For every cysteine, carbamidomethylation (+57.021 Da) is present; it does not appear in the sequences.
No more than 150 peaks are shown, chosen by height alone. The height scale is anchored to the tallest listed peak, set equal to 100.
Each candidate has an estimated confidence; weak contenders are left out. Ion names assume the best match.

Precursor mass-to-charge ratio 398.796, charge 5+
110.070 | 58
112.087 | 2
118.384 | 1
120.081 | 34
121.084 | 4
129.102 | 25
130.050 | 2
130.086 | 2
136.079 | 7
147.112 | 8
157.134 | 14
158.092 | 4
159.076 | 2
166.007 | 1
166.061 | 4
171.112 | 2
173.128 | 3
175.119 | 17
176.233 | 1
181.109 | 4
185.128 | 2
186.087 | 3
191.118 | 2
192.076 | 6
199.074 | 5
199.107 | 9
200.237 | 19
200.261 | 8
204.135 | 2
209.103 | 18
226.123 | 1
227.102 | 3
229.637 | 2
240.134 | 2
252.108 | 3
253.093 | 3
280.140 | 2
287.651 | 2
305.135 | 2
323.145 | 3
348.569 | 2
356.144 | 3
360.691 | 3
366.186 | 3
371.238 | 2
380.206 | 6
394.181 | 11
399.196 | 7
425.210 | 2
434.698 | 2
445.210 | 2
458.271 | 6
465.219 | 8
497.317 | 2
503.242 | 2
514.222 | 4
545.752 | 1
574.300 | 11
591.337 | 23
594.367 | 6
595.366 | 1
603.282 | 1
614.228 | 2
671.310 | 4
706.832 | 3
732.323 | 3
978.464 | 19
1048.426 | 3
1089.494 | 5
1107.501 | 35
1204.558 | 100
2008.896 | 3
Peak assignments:
- y1+, 175.119
- y4+, 591.337
- y5++, 360.691
- y6++, 425.210
- y7+, 978.464
- y8+, 1107.501
- y9+, 1204.558
- y10++, 671.310
- y11++, 706.832
- b2+, 185.128
- y1-NH3+, 158.092
- y4-NH3+, 574.300
- y8-H2O+, 1089.494
- a2+, 157.134
- internal AH-CO, 181.109
- internal NA, 186.087
- internal PE-CO, 199.107
- internal AH, 209.103
- internal PE, 227.102
- internal HN, 252.108
- internal AAH, 280.140
- internal AHN, 323.145
- internal PEE, 356.144
- internal AHNA, 394.181
- internal PEEEE, 614.228
- immonium H, 110.070
- immonium R-NH3, 112.087
Proposed peptide: ALAHNAAHPEEEEPYRR
Estimated probability: 99%
Molecular formula: C85H128N28O28
Theoretical neutral mass: 1988.9453 Da
Cleavages seen: 10 of 16
Protein: Endocuticle structural glycoprotein SgAbd-1 (LOC724624, A0A7M7FXX6)
Precursor neutral mass: 1988.944 Da
Stretches of unproven order: A1-L2, A3-A6, P14-R16

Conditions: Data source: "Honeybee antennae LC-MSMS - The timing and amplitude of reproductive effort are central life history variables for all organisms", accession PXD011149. Derived from Apis mellifera. The proteins were cleaved with trypsin. The peptides were measured on Q Exactive.